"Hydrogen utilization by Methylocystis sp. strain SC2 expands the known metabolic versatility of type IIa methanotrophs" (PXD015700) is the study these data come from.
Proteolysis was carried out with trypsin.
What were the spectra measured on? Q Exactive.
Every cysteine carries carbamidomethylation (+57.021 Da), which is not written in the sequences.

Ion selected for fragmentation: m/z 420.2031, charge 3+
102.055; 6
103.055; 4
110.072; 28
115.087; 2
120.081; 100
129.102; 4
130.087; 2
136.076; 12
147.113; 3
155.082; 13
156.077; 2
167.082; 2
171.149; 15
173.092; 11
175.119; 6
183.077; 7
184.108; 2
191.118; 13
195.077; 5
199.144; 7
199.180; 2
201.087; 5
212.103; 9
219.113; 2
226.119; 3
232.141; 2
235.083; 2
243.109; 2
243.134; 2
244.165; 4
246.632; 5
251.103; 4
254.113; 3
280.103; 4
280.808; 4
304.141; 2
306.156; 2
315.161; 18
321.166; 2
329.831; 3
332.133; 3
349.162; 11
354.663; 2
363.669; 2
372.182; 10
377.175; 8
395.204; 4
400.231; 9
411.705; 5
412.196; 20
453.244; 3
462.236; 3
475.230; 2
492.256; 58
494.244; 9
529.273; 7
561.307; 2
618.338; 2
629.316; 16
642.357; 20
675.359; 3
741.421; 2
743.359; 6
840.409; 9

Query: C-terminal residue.
Arginine (R).

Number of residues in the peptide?
Residues: 11.

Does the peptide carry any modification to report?
No, none.

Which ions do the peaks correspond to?
102.055 = a1; 110.072 = H immonium; 120.081 = F immonium; 136.076 = Y immonium; 173.092 = a2; 175.119 = y1; 183.077 = b2-H2O; 184.108 = internal PN-CO; 191.118 = internal AF-CO; 201.087 = b2; 212.103 = internal PN; 219.113 = internal AF; 232.141 = y2; 246.632 = y4^2+; 254.113 = b3-H2O; 315.161 = y5^2+; 329.831 = y8^3+; 349.162 = internal PNH; 363.669 = y6-NH3^2+; 372.182 = y6^2+; 395.204 = y3; 412.196 = y7-NH3^2+; 475.230 = y4-NH3; 492.256 = y4; 494.244 = y8^2+; 629.316 = y5; 743.359 = y6; 840.409 = y7

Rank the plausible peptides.
EAAFPNHPYGR - secure, 99%